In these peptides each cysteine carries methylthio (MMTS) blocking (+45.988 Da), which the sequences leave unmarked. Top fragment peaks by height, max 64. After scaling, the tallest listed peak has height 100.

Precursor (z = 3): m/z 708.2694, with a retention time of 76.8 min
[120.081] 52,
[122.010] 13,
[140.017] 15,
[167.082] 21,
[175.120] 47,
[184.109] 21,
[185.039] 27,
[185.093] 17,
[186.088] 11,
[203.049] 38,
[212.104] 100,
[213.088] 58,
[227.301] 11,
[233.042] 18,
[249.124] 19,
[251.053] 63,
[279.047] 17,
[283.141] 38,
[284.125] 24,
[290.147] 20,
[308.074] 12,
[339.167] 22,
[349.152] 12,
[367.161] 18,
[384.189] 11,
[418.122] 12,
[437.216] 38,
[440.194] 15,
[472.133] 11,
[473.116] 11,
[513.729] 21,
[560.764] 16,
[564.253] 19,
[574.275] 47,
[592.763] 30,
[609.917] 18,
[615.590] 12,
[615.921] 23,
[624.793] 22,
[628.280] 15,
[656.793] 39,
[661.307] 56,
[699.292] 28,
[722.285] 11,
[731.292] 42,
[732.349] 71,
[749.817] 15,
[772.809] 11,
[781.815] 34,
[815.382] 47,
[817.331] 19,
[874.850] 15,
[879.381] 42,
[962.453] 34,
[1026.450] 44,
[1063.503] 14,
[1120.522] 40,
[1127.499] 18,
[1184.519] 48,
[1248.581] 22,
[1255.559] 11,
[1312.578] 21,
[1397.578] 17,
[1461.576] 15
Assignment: ECPNATCGAGTFM(ox)ASHFDR [very strong, 99%]
Modifications: oxidation on M13; Theoretical neutral mass: 2121.7835 Da; Bond coverage: 16 of 18; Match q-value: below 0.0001; Stretches of unproven order: E1-C2, P3-N4
Explained peaks: 212.104 internal PN, 732.349 y6, 251.053 a2, 661.307 y5, 120.081 imm F, 1184.519 y10, 815.382 y7-CH4SO, 175.120 y1, 574.275 y4, 1026.450 y8, 879.381 y7, 731.292 y13(2+), 1120.522 y10-CH4SO, 656.793 y12(2+), 283.141 internal PNA, 437.216 y3, 781.815 y14(2+), 962.453 y8-CH4SO, 592.763 y10(2+), 699.292 y13-CH4SO(2+), 615.921 y17(3+) isotope, 1248.581 y12-CH4SO, 624.793 y12-CH4SO(2+), 184.109 internal PN-CO, 513.729 y8(2+), 1312.578 y12, 290.147 y2, 249.124 internal TF, 564.253 y9(2+), 817.331 y15(2+), 1127.499 y9, 279.047 b2, 1397.578 y13-CH4SO, 560.764 y10-CH4SO(2+), 749.817 y14-CH4SO(2+), 440.194 y7(2+), 628.280 y11(2+), 1461.576 y13, 1063.503 y9-CH4SO, 308.074 internal TCG, 615.590 y17(3+), 473.116 b4-NH3, 384.189 internal PNAT, 186.088 internal NA, 1255.559 y11, 472.133 b4-H2O, 772.809 y14-H2O(2+), 722.285 y13-H2O(2+)

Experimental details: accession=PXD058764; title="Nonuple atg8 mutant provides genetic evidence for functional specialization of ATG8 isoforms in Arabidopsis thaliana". Sample from Arabidopsis thaliana. Experimental condition: strain: Col-0; material: seedlings, 7-day-old; extract: streptavidin pull-down of biotinylated proteins, on-bead trypsin digest. Proteins were cut into peptides with trypsin. Acquisition: HCD on Orbitrap Exploris 480.